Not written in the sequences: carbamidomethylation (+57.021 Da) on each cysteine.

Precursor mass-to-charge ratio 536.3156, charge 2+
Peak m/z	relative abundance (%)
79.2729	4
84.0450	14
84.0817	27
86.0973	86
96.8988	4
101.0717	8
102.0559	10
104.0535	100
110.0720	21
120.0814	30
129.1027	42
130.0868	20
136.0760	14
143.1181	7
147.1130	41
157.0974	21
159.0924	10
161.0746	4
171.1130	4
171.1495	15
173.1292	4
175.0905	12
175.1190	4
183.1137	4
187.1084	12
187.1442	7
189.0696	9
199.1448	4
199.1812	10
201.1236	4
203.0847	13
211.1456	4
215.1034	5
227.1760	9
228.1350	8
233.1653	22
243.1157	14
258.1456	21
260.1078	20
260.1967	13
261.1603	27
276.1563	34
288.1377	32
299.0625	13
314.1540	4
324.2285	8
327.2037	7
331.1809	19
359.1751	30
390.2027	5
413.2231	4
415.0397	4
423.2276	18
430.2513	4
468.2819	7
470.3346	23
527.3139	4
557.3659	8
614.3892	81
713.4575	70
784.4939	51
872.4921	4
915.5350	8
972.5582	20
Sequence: VGMAVGSPLLK (prob. 99%)
PTMs: none
Molecular formula: C48H86N12O13S
Theoretical neutral mass: 1070.6158 Da
Backbone bonds with an ion: 9 of 10
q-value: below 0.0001
Order taken from the database: P8-L9
Peak labels:
- 84.0817: Imm-K-17
- 86.0973: Imm-L/I
- 104.0535: Imm-M
- 129.1027: a2
- 130.0868: y1-17
- 143.1181: internal-AV-28
- 147.1130: y1
- 157.0974: b2
- 161.0746: internal-GM-28
- 171.1130: internal-AV
- 175.0905: internal-MA-28
- 189.0696: internal-GM
- 199.1812: internal-LL-28
- 203.0847: internal-MA
- 211.1456: internal-PL
- 227.1760: internal-LL
- 228.1350: internal-AVG
- 260.1078: internal-GMA
- 260.1967: y2
- 288.1377: b3
- 324.2285: internal-PLL
- 331.1809: a4
- 359.1751: b4
- 470.3346: y4
- 527.3139: prec-18(2+)
- 557.3659: y5
- 614.3892: y6
- 713.4575: y7
- 784.4939: y8
- 915.5350: y9
- 972.5582: y10

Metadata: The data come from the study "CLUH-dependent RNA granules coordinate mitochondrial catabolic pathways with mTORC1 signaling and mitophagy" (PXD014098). The sample was taken from Mus musculus. Conditions of this sample: material: primary hepatocytes; genotype: liver-specific Cluh knockout. The sample was digested using trypsin. How were the spectra acquired? On Q Exactive, using HCD.